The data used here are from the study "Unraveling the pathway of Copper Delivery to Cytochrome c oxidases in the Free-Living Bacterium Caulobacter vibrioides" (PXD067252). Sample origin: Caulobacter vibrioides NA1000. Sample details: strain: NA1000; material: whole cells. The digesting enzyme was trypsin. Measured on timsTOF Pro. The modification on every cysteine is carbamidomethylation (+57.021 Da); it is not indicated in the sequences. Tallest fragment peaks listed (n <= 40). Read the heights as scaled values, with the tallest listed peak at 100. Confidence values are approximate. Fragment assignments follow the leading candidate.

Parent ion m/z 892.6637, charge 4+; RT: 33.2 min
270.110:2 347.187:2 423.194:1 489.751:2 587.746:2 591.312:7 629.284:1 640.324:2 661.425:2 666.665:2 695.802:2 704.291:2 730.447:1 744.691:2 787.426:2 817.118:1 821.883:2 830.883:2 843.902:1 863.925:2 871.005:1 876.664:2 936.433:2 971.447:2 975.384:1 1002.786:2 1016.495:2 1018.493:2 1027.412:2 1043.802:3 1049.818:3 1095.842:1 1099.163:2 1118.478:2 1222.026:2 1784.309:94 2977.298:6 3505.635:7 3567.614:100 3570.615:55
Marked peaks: 347.187 y3 +AEK | 591.312 y5 +PF | 1016.495 y18²⁺ | 423.194 b4 | 704.291 b14²⁺ | 2977.298 b28 | 1784.309 prec²⁺ | 3567.614 prec
ID: DGIHGATM[Oxidation]SSAEFSEDSEEKRPTVQVGDPFAEK [0.60]; another sequence or form [0.40]
Neutral mass: 3566.626 Da